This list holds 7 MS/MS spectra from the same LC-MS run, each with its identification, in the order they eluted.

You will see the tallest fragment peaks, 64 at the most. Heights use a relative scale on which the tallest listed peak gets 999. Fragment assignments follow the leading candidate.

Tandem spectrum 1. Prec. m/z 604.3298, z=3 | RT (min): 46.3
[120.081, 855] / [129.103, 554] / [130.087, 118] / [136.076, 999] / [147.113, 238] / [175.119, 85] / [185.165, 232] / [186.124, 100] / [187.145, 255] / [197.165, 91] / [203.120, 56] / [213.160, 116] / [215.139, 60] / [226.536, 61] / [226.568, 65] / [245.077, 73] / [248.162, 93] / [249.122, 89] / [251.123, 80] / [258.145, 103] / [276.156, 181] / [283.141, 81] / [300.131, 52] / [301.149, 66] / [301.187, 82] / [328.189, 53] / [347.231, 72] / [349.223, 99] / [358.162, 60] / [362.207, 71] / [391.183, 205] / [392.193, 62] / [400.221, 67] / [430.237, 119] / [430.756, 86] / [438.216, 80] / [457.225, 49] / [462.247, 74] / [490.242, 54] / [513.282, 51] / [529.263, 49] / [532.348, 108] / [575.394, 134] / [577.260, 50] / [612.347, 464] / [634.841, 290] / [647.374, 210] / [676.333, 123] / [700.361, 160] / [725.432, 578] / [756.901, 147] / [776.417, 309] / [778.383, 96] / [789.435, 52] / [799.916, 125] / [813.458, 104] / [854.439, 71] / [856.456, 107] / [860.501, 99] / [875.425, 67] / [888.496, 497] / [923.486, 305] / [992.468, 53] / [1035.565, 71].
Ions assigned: 147.113 is y1 +K, 248.162 is y2 +T, 347.231 is y3 +V, 532.348 is y5 +GK, 647.374 is y6 +D, 776.417 is y7 +E, 923.486 is y8 +F, 462.247 is y8 2+, 799.916 is y14 2+, 856.456 is y15 2+ +L, 213.160 is b2 +VL, 612.347 is b6, 725.432 is b7 +I, 888.496 is b8 +Y, 1035.565 is b9 +F, 129.103 is y1-H2O, 130.087 is y1-NH3, 185.165 is a2, 860.501 is a8, 186.124 is int GK, 245.077 is int ED, 400.221 is int DGKV, 120.081 is immonium F, 136.076 is immonium Y
Candidate: VLGRADIYFEDGKVTK
Assignment confidence: high, 99%
Precursor mass error: +2.8 ppm
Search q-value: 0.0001
Protein: 5'-nucleotidase/2',3'-cyclic phosphodiesterase-like hydrolase (Ferpe_0915, H9UBY3)

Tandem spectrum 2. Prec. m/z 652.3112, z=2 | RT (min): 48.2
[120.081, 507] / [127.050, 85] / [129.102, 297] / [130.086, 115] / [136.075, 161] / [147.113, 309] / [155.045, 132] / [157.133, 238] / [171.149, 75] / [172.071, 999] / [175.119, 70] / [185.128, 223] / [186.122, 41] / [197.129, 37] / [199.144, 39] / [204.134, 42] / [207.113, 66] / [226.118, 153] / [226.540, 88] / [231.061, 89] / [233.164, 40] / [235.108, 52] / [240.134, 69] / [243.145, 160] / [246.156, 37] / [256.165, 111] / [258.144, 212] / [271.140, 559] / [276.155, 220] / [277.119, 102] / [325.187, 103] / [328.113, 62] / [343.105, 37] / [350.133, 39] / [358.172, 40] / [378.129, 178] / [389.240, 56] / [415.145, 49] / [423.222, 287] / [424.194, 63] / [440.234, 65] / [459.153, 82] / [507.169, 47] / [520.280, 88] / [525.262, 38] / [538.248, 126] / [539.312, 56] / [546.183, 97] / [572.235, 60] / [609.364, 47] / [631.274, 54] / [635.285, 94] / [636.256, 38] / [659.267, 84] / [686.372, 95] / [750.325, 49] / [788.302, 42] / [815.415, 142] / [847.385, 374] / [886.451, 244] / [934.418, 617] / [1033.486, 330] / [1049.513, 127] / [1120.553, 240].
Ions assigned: 147.113 is y1 +K, 276.155 is y2 +E, 389.240 is y3 +I, 520.280 is y4 +M, 847.385 is y7 +PDD, 424.194 is y7 2+, 934.418 is y8 +S, 1033.486 is y9 +V, 172.071 is b2 +GN, 271.140 is b3 +V, 129.102 is y1-H2O, 130.086 is y1-NH3, 258.144 is y2-H2O, 155.045 is b2-NH3, 243.145 is a3, 171.149 is int VV-CO, 199.144 is int VV, 231.061 is int DD, 328.113 is int PDD, 415.145 is int SPDD, 459.153 is int PDDM, 572.235 is int PDDMI
Candidate: GNVVSPDDMIEK
Assignment confidence: high, 99%
Precursor mass error: -3.6 ppm
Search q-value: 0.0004
Protein: Leucine--tRNA ligase (leuS, H9U9L7)

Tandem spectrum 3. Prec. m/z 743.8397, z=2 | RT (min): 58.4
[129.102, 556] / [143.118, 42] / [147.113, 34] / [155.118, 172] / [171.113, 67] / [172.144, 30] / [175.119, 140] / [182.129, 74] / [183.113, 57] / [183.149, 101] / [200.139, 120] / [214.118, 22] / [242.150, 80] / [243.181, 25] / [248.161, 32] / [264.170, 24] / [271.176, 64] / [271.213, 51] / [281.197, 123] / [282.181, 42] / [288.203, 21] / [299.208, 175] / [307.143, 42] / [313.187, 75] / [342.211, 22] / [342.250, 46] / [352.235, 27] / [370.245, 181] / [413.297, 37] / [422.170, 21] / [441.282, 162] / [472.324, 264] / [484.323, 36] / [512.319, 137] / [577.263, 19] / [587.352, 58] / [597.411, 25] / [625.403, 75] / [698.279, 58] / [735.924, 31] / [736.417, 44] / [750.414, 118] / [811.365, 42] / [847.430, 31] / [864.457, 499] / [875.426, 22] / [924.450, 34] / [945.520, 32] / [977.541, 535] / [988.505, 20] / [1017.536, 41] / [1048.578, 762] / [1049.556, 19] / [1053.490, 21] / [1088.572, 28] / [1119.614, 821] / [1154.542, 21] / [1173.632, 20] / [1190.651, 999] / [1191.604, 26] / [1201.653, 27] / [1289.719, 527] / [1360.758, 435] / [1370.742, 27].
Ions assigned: 147.113 is y1 +K, 307.143 is y2 +C(cam), 422.170 is y3 +D, 698.279 is y5 +FE, 811.365 is y6 +I, 924.450 is y7 +L, 1053.490 is y8 +E, 1154.542 is y9 +T, 129.102 is y1-H2O
Candidate: GSSTTELIFEDC(cam)K
Assignment confidence: fairly high, 90%
Precursor mass error: -0.6 ppm
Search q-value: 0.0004
Protein: Acyl-CoA dehydrogenase (Ferpe_1160, H9UCL6)

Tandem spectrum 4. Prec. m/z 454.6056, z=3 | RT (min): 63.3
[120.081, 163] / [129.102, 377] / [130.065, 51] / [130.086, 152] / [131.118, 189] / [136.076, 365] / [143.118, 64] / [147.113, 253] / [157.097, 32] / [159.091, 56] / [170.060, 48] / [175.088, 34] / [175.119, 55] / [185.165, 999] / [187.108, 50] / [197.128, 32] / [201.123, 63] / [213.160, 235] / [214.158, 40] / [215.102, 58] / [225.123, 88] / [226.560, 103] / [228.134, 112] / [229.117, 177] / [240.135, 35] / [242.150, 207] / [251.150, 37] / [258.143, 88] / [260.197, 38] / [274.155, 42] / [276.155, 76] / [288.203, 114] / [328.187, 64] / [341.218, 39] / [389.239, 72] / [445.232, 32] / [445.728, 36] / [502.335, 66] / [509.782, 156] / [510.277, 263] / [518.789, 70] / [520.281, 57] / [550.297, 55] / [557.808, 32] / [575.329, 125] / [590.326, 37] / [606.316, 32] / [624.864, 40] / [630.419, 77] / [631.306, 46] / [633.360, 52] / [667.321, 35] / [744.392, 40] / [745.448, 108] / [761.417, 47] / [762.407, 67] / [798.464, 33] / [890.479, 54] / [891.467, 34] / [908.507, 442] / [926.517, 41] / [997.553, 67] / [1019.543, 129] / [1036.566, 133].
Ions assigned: 147.113 is y1 +K, 276.155 is y2 +E, 389.239 is y3 +L, 630.419 is y5 +KL, 745.448 is y6 +D, 908.507 is y7 +Y, 1036.566 is y8 +Q, 518.789 is y8 2+, 575.329 is y9 2+ +I, 624.864 is y10 2+ +V, 213.160 is b2 +LV, 129.102 is y1-H2O, 130.086 is y1-NH3, 258.143 is y2-H2O, 1019.543 is y8-NH3, 509.782 is y8-H2O 2+, 510.277 is y8-NH3 2+, 185.165 is a2, 242.150 is int IQ, 341.218 is int VIQ, 136.076 is immonium Y
Candidate: LVIQYDKLLEK
Assignment confidence: high, 99%
Precursor mass error: -1.2 ppm
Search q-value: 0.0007
Protein: DNA-directed RNA polymerase subunit omega (rpoZ, H9UER9)

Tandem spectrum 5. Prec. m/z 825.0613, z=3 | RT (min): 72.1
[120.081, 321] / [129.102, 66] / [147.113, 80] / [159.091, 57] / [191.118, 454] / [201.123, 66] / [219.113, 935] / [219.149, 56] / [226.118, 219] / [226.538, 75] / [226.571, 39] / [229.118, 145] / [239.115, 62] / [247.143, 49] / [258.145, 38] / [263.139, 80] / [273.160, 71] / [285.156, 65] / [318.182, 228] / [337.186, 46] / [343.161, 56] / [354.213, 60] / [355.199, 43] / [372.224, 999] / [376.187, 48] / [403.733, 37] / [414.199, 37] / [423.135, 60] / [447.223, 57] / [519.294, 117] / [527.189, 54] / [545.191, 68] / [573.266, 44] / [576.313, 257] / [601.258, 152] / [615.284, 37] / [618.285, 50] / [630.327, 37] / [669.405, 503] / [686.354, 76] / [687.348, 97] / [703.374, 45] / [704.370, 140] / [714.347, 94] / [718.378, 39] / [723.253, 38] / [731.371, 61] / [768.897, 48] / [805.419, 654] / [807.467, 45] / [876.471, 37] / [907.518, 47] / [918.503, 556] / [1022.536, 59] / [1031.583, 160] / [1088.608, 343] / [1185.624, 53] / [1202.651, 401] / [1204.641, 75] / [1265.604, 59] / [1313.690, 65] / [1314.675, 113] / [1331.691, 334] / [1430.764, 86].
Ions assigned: 669.405 is y6, 403.733 is y7 2+ +H, 907.518 is y8 +T, 1022.536 is y9 +D, 718.378 is y13 2+, 768.897 is y14 2+ +T, 423.135 is b3 +FC(cam)D, 723.253 is b5 +YH, 120.081 is immonium F, 159.091 is immonium W
Candidate: FC(cam)DYHTLTGLGWDTHPLVQGR
Assignment confidence: fairly high, 90%
Precursor mass error: -1.0 ppm
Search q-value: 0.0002
Protein: 2-C-methyl-D-erythritol 2,4-cyclodiphosphate synthase (ispF, H9U9N6)
Another precursor seems to contribute: AFVENGLITQGFPQK, charge 2, m/z 824.94; its peaks: 147.113 is y1, 219.113 is b2, 318.182 is b3, 372.224 is y3, 447.223 is b4, 519.294 is y4, 576.313 is y5, 618.285 is b6, 704.370 is y6, 731.371 is b7, 805.419 is y7, 918.503 is y8, 1031.583 is y9, 1088.608 is y10, 1202.651 is y11, 1331.691 is y12, 1430.764 is y13

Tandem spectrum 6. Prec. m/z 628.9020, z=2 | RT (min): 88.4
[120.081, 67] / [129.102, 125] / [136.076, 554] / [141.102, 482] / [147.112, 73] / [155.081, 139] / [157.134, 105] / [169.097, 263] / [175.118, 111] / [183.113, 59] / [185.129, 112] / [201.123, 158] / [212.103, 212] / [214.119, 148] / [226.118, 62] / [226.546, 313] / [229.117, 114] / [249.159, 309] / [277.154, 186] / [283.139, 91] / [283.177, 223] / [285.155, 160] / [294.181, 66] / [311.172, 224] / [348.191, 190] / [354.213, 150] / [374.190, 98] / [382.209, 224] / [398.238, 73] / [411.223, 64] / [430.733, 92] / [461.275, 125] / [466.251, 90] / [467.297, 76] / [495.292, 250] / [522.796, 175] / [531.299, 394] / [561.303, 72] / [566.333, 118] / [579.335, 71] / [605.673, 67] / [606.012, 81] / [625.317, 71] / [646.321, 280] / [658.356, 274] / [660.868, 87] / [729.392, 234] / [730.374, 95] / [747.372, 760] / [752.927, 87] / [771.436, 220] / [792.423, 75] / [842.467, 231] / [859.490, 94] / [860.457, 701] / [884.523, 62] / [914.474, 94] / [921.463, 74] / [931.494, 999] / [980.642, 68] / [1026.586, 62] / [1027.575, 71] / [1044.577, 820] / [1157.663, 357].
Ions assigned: 147.112 is y1 +K, 980.642 is y10, 277.154 is b2 +YI, 771.436 is b8, 884.523 is b9 +L, 129.102 is y1-H2O, 249.159 is a2, 136.076 is immonium Y
Candidate: YIIGPAGVLILK
Assignment confidence: fairly high, 90%
Precursor mass error: -0.8 ppm
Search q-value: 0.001
Protein: Diaminopimelate decarboxylase (lysA, H9UAL9)

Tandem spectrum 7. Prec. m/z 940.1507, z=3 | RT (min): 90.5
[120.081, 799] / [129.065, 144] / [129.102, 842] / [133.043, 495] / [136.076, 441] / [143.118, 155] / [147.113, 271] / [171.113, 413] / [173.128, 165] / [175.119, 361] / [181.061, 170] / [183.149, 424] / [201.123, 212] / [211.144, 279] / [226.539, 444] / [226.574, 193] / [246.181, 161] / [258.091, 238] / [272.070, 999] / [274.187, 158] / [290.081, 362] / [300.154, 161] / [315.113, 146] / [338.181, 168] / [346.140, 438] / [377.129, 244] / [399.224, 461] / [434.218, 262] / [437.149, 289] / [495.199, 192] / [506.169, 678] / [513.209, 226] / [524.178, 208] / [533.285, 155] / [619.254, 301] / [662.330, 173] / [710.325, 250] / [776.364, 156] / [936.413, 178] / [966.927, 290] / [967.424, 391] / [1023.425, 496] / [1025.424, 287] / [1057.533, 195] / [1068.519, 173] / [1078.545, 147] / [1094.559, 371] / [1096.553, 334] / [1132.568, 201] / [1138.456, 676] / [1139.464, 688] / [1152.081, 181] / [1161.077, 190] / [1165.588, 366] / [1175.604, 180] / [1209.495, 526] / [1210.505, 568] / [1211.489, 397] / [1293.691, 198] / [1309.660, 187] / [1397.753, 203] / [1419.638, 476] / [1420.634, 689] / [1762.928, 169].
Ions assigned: 147.113 is y1 +K, 246.181 is y2 +V, 1094.559 is y10, 1165.588 is y11 +A, 1293.691 is y12 +K, 1161.077 is y22 2+, 171.113 is b2 +VA, 399.224 is b4 +LD, 1057.533 is b11, 129.102 is y1-H2O, 1152.081 is y22-H2O 2+, 143.118 is a2, 120.081 is immonium F
Candidate: VALDVMGGDKAPEEIKAGALMFAEEVK
Assignment confidence: fairly high, 90%
Precursor mass error: +0.4 ppm
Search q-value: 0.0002
Protein: Phosphate acyltransferase (plsX, H9UCB5)

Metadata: The sample analysed here came from Fervidobacterium pennivorans DSM 9078. Proteins were proteolysed with trypsin. Instrument for these spectra: Orbitrap Exploris 480.